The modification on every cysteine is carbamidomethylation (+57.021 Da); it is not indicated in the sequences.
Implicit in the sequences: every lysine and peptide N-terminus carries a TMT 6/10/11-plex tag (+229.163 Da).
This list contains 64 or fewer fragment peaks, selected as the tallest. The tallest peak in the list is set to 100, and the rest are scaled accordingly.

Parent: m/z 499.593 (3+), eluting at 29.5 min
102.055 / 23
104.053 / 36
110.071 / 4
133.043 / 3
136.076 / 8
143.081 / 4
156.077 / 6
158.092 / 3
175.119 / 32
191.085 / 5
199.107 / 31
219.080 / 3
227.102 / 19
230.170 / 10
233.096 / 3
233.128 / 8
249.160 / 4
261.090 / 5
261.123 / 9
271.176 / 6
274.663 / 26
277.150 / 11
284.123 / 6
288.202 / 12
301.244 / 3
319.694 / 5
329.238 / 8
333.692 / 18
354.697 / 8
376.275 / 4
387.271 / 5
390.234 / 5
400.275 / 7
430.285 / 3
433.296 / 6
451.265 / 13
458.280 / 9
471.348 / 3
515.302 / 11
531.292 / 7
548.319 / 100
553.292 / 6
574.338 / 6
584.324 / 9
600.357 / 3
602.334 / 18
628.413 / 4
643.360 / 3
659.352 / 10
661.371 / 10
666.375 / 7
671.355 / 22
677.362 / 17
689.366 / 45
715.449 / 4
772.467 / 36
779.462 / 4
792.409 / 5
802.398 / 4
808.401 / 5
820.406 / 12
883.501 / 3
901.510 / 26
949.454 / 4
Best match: VEGSSMEPYIR
Probability: 99%
Share of listed intensity explained: 74%
Bonds covered: 10 of 10
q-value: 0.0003
Protein: Helix-turn-helix transcriptional regulator (DQK91_01655, A0A6P1ZLK0)
Stretches of unproven order: none
Peak assignments:
548.319 y4+
689.366 b5+
104.053 imm M
175.119 y1+
199.107 internal-EP-CO
274.663 y4++
102.055 imm E
671.355 b5-H2O+
227.102 internal-EP
602.334 b4+
677.362 y5+
451.265 y3+
820.406 b6+
288.202 y2+
515.302 b3+
230.170 tag ion
659.352 y5-H2O+
661.371 a5+
261.123 internal-PY
584.324 b4-H2O+
458.280 b2+
329.238 b1+
233.128 internal-PY-CO
136.076 imm Y
531.292 y4-NH3+
271.176 y2-NH3+
574.338 a4+
792.409 a6+
808.401 y6+
261.090 internal-ME
191.085 internal-SM-CO
949.454 b7+
802.398 b6-H2O+
158.092 y1-NH3+
233.096 internal-ME-CO
430.285 a2+
301.244 a1+
219.080 internal-SM

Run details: Sample from Oceanidesulfovibrio marinus. Conditions of this sample: run type: fraction series; strain: CS1; material: cells. The enzyme used for digestion was trypsin. The instrument was Q Exactive Plus, and the fragmentation method was HCD.